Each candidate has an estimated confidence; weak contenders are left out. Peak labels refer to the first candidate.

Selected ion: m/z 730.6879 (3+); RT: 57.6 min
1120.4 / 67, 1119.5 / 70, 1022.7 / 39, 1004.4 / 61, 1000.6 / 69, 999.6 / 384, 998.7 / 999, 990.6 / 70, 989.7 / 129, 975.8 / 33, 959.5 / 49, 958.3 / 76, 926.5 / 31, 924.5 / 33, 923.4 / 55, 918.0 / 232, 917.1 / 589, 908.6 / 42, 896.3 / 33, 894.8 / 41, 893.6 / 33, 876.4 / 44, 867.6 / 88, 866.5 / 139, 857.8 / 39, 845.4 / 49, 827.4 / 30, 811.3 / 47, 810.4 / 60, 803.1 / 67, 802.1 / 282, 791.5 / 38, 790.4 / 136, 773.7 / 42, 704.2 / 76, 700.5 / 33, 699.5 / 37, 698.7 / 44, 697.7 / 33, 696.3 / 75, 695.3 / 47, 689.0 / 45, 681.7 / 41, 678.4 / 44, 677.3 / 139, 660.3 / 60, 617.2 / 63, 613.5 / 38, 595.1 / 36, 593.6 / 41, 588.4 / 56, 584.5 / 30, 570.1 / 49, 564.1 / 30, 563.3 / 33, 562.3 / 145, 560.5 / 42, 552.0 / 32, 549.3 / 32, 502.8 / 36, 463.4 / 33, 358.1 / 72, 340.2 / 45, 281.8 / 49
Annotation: y4+ (562.3), y5+ +D (677.3), y6+ +L (790.4), y8+ +S(+27.99)V (1004.4), y9+ +D (1119.5), y14++ (802.1), y15++ +E (866.5), y16++ +T (917.1), y17++ +Y (998.7), b3+ +GHY (358.1), b5+ +TE (588.4), b8+ +GAE (845.4), y17-H2O++ (989.7), y4+ 13C (563.3), y5+ 13C (678.4), y6+ 13C (791.5)
Assignment: GHYTEGAELIDS(+27.99)VLDVC(+57.02)RK
Conf.: good
Calculated mass: 2189.0423 Da; Share of listed intensity explained: 52%; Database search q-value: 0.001; Observed mass: 2189.042 Da; Order not fixed by the main ion series: G1-H2, G6-E8, S12-V13, V16-K19

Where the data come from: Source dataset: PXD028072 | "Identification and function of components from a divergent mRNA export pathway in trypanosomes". Derived from Trypanosoma cruzi Dm28c. Sample details: strain: Dm28c; treatment: pull-down bait TcSub2. Digested with trypsin. Analysis was carried out on LTQ Orbitrap XL ETD. Fragment m/z values are accurate only to about 0.5.